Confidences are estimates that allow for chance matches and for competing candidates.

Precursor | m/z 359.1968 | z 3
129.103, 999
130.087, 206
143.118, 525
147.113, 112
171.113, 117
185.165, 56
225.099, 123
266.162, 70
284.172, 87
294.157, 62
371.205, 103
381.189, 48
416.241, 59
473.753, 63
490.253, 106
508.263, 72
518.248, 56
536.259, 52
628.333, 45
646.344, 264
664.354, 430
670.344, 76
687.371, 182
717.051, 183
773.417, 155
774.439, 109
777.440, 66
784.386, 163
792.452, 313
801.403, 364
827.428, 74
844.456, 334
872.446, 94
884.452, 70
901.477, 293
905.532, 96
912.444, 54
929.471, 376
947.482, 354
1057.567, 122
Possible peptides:
* RTWSRNAGK: 0.99
Mods: none; Theoretical neutral mass: 1074.5683 Da; Error: +0.3 ppm; Intensity explained: 43%; Protein match: Lipoamide acyltransferase component of branched-chain alpha-keto acid dehydrogenase complex, mitochondrial (DBT, P11182); Protein positions: 8-16; Neutral mass: 1074.569 Da; Residues the ladder does not order: R1-R5, N6-A7
What each peak is:
129.103, 999 "y1-H2O"
130.087, 206 "y1-NH3"
143.118, 525 "n/a"
147.113, 112 "y1"
171.113, 117 "n/a"
185.165, 56 "n/a"
225.099, 123 "n/a"
266.162, 70 "n/a"
284.172, 87 "n/a"
294.157, 62 "n/a"
371.205, 103 "y4-H2O"
381.189, 48 "n/a"
416.241, 59 "a3"
473.753, 63 "n/a"
490.253, 106 "n/a"
508.263, 72 "n/a"
518.248, 56 "n/a"
536.259, 52 "n/a"
628.333, 45 "n/a"
646.344, 264 "n/a"
664.354, 430 "n/a"
670.344, 76 "b5-NH3"
687.371, 182 "b5"
717.051, 183 "n/a"
773.417, 155 "n/a"
774.439, 109 "n/a"
777.440, 66 "n/a"
784.386, 163 "b6-NH3"
792.452, 313 "n/a"
801.403, 364 "n/a"
827.428, 74 "n/a"
844.456, 334 "a7"
872.446, 94 "b7"
884.452, 70 "n/a"
901.477, 293 "a8"
905.532, 96 "n/a"
912.444, 54 "b8-NH3"
929.471, 376 "b8"
947.482, 354 "n/a"
1057.567, 122 "n/a"

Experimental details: Biological source: Homo sapiens. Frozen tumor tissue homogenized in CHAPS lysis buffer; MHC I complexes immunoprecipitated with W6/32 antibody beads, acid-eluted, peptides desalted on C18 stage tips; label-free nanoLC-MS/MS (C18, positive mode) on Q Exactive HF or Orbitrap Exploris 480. Proteolytic digestion was not part of the sample preparation.